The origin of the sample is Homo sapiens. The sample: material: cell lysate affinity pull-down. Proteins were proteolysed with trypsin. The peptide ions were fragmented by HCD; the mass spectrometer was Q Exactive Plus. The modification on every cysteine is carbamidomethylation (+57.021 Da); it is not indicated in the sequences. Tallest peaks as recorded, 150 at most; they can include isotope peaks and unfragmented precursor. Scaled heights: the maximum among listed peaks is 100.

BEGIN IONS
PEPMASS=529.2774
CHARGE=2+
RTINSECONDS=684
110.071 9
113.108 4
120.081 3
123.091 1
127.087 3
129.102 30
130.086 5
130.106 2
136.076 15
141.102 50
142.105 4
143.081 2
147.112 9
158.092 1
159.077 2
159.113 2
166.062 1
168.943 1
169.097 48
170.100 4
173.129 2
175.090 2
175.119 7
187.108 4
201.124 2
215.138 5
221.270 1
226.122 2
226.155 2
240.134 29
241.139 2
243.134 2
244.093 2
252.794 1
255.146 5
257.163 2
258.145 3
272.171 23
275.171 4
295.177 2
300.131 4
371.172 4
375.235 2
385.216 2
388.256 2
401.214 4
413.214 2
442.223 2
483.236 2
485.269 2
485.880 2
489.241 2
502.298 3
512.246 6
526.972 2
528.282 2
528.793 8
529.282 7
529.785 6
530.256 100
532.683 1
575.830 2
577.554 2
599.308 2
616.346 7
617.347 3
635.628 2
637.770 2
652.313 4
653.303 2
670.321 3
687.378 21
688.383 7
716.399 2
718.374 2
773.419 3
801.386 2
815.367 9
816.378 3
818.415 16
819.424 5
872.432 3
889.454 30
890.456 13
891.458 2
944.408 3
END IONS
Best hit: (+26)-AAAMANNLQK - 0.85 or something unlisted - 0.15
Modified residues: an acetaldehyde adduct on the N-terminus; Monoisotopic mass: 1056.5386 Da; Precursor mass error: +1.5 ppm; Share of listed intensity explained: 52%; Bonds covered: 8 of 9; Organism: Homo sapiens; Neutral mass: 1056.540 Da
Fragment ions: y1-H2O 129.102, y1-NH3 130.086, y1-H2O iso1 130.106, a2 141.102, a2 iso1 142.105, int. AA 143.081, y1 147.112, b2 169.097, b2 iso1 170.100, b3 240.134, b3 iso1 241.139, y2-H2O 257.163, y2-NH3 258.145, y2 275.171, int. ANN 300.131, b4 371.172, y3 388.256, int. ANNL 413.214, y4-NH3 485.269, y4 502.298, y5-NH3 599.308, y5 616.346, y5 iso1 617.347, y6 687.378, y6 iso1 688.383, y7-NH3 801.386, y7 818.415, y7 iso1 819.424, y8-NH3 872.432, y8 889.454, y8 iso1 890.456, y8 iso2 891.458